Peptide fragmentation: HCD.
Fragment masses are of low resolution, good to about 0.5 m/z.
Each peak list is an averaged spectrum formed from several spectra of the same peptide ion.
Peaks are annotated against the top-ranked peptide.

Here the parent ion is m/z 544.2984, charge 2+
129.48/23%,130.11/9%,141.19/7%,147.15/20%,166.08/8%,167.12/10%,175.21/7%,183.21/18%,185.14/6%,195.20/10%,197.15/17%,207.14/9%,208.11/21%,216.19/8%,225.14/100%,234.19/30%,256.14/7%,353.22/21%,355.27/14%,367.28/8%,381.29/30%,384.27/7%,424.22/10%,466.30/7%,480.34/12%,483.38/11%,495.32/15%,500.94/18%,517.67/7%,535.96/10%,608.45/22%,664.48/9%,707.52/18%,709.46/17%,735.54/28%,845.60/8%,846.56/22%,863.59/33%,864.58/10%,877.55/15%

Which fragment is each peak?
130.11: y1-NH3, 147.15: y1, 197.15: a2, 207.14: b2-H2O, 216.19: y2-H2O, 225.14: b2, 234.19: y2, 353.22: b3, 381.29: y3, 424.22: b4, 480.34: y4, 495.32: b5, 500.94: y9^2+, 608.45: b6, 664.48: y6, 707.52: b7, 735.54: y7, 845.60: y8-H2O, 846.56: y8-NH3, 863.59: y8, 864.58: y8 isotope

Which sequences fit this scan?
SHQAALVFSK (confidence 99%)

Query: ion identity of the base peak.
m/z 225.14 is b2: the first 2 residues (SH), charge 1+.

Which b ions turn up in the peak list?
b2, b3, b4, b5, b6 and b7.